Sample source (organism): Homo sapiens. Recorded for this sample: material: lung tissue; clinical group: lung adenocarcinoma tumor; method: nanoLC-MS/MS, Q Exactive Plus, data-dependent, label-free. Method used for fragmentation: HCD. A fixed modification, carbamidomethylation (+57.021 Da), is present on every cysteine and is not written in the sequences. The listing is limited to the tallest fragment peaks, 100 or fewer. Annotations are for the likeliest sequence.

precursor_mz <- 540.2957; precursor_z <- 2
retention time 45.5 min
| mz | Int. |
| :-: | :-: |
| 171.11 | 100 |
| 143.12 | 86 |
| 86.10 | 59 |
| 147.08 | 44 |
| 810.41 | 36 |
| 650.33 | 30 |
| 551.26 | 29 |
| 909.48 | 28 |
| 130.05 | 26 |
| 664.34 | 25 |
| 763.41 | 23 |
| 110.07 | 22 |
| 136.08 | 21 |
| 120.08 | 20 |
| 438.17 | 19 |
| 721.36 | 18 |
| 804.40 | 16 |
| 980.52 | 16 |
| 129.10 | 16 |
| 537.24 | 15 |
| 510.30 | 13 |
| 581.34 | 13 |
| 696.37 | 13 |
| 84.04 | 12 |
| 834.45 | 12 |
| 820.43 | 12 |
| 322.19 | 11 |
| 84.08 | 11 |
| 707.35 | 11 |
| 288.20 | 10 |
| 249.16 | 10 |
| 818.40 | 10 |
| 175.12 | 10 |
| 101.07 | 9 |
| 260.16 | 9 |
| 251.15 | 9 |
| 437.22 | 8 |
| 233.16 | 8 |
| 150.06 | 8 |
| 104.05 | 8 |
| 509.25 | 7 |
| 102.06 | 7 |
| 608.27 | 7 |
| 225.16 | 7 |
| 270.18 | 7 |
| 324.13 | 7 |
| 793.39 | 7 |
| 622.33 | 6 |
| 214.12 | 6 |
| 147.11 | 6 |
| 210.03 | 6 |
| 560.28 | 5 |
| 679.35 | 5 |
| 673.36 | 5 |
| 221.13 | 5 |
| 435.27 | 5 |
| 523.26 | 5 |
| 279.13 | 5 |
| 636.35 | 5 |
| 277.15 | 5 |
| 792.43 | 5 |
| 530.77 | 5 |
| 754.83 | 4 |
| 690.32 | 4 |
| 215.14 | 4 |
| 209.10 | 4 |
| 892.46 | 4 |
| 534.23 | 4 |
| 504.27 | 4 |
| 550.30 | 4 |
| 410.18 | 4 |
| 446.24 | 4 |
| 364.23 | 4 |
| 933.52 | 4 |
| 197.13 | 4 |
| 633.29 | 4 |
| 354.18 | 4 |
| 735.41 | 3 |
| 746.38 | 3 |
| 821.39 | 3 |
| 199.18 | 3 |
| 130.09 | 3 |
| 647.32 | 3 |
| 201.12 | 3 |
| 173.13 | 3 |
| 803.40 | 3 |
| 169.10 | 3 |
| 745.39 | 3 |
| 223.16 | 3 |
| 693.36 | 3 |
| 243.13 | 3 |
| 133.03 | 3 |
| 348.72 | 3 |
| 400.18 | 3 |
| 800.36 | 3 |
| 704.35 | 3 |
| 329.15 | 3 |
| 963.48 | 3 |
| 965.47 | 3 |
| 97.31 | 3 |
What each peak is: 147.08 is y1+ +Q, 260.16 is y2+ +L, 510.30 is y4+ +HL, 581.34 is y5+ +A, 696.37 is y6+ +D, 810.41 is y7+ +N, 909.48 is y8+ +V, 980.52 is y9+ +A, 171.11 is b2+ +VA, 270.18 is b3+ +V, 707.35 is b7+, 354.18 is b7++, 820.43 is b8+ +L, 933.52 is b9+ +L, 130.05 is y1-NH3+, 243.13 is y2-NH3+, 793.39 is y7-NH3+, 892.46 is y8-NH3+, 446.24 is y8-H2O++, 963.48 is y9-NH3+, 690.32 is b7-NH3+, 803.40 is b8-NH3+, 143.12 is a2+, 679.35 is a7+, 209.10 is AH internal, 214.12 is VN internal, 223.16 is HL-CO internal, 251.15 is HL internal, 322.19 is AHL internal, 324.13 is DAH internal, 329.15 is VND internal, 364.23 is HLL internal, 400.18 is AVND internal, 435.27 is AHLL internal, 437.22 is DAHL internal, 438.17 is NDAH internal, 84.04 is imm. Q-NH3, 86.10 is imm. L/I, 101.07 is imm. Q, 110.07 is imm. H
Best match: VAVNDAHLLQ
Conf.: firm, 99%
PTMs: none | Chemical formula: C47H78N14O15 | Theoretical neutral mass: 1078.5771 Da | Precursor error: -0.2 ppm | Explained intensity: 57% | Bonds covered: 9 of 9 | From protein: Galectin-3 (LGALS3, P17931) | Protein's organism: Homo sapiens | Precursor neutral mass: 1078.577 Da | Stretches of unproven order: none